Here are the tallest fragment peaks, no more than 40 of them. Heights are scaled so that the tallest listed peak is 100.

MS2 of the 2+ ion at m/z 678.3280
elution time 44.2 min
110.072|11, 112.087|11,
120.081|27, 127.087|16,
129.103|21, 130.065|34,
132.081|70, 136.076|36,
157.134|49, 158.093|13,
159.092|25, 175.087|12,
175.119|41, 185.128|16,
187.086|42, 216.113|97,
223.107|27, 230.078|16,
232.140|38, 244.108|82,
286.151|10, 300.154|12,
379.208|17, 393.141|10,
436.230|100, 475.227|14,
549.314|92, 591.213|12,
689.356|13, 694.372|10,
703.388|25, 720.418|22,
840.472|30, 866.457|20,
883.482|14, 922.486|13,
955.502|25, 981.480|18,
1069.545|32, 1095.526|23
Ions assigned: 175.12 is y1; 232.14 is y2; 379.21 is y3; 436.23 is y4; 549.31 is y5; 840.47 is y7; 955.50 is y8; 1069.55 is y9; 158.09 is y1-NH3; 393.14 is int(NDY); 112.09 is imm R-NH3; 120.08 is imm F; 136.08 is imm Y; 159.09 is imm W
Leading candidate: (+43.01)-GWNDYKLGFGR
Reliability: 0.98
Modifications: carbamylation on the N-terminus
Monoisotopic mass: 1354.6418 Da
Precursor mass error: -0.3 ppm
Source protein: Microfibril-associated glycoprotein 4 (MFAP4, P55083)
Location: 95-105
Organism: Homo sapiens
Observed mass: 1354.641 Da

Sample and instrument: Sample species: Homo sapiens. Sample details: material: lung tissue; clinical group: adjacent non-tumor lung; method: label-free LC-MS/MS, Q Exactive, basic reversed-phase fractionation; fraction: bRPLC fraction 01. For digestion, trypsin was used. Fragmentation mode: HCD.